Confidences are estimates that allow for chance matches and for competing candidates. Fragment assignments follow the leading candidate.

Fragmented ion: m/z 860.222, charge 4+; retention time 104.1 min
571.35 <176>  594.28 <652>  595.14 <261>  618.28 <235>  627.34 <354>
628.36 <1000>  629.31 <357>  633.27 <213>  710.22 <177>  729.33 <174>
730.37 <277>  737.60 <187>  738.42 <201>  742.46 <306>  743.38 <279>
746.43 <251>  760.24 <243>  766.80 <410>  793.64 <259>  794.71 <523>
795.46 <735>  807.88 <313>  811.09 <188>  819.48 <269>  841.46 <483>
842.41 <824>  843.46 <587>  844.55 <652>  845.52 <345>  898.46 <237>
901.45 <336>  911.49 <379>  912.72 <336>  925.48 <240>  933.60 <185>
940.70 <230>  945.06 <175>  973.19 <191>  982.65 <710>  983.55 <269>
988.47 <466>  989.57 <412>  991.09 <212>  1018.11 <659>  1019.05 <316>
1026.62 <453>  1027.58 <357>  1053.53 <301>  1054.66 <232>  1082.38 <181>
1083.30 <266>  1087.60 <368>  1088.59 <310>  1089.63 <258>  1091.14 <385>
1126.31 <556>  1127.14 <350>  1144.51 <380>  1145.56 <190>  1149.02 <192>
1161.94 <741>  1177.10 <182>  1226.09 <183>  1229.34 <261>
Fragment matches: 571.35 y5 | 627.34 b6 | 628.36 y6 | 629.31 y6 isotope | 742.46 b7 | 841.46 b8 | 911.49 y9 | 933.60 y19 2+ | 982.65 y10 | 983.55 y10 isotope | 988.47 b9 | 991.09 y20 2+ | 1026.62 y21 2+ | 1053.53 y11 | 1054.66 y11 isotope | 1087.60 b10 | 1088.59 b10 isotope | 1091.14 y22 2+ | 1144.51 b11 | 1145.56 b11 isotope | 1226.09 y25 2+
Candidate: TAVELLDVFVGLEADGEELAEAIAAGILGTLLPK (fairly high, 90%)
Modified residues: none
Bond coverage: 15 of 33
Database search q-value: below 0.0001
Measured neutral mass: 3436.859 Da
Residues the ladder does not order: T1-L6, G16-I23, G26-L28, T30-K34

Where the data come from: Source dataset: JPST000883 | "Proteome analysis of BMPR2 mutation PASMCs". The sample was taken from Mus musculus. Experimental condition: material: pulmonary artery smooth muscle cells; genotype: BMPR2 mutant, PERK conditional knockout; treatment: hypoxia. Proteins were cut into peptides with trypsin. Acquisition was done on Orbitrap Fusion ETD. Fragment m/z values are accurate only to about 0.5.